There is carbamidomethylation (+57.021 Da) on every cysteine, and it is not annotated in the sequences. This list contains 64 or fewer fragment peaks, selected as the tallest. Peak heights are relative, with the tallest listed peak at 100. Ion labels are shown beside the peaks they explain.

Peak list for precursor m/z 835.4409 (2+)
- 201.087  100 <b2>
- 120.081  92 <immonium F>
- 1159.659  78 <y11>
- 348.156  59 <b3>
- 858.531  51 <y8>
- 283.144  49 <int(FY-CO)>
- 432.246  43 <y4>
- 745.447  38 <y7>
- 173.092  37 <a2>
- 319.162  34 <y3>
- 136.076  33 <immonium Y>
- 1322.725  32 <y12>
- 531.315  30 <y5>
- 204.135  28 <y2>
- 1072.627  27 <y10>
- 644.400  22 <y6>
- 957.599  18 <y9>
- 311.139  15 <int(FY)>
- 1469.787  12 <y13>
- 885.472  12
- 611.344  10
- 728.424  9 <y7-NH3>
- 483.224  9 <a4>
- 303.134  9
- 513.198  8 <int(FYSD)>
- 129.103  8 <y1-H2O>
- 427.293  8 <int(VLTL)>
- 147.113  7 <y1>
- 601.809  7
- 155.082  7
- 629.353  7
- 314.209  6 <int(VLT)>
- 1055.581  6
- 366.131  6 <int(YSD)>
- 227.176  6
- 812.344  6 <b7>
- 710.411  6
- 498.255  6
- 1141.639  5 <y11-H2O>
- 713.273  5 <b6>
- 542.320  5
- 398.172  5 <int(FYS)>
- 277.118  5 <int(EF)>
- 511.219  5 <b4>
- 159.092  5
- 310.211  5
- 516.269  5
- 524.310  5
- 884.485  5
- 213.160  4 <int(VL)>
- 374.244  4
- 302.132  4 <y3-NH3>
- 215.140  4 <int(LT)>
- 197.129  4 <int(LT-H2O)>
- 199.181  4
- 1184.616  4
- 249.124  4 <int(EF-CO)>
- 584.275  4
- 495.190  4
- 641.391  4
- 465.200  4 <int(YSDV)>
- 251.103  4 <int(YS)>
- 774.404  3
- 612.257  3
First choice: AEFYSDVLTLVIDGK - almost certain, 99%
Modifications: none
Formula: C77H120N16O25
Calculated monoisotopic mass: 1668.8611 Da
Matched intensity: 87%
Source protein: Large ribosomal subunit protein bL25 (rplY, Q7N352)
Protein positions: 54-68
Measured neutral mass: 1668.867 Da
Order not shown by the fragments: A1-E2

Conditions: In terms of species, the sample is from Photorhabdus laumondii. The peptides result from digestion with trypsin. Mass spectrometer: Q Exactive.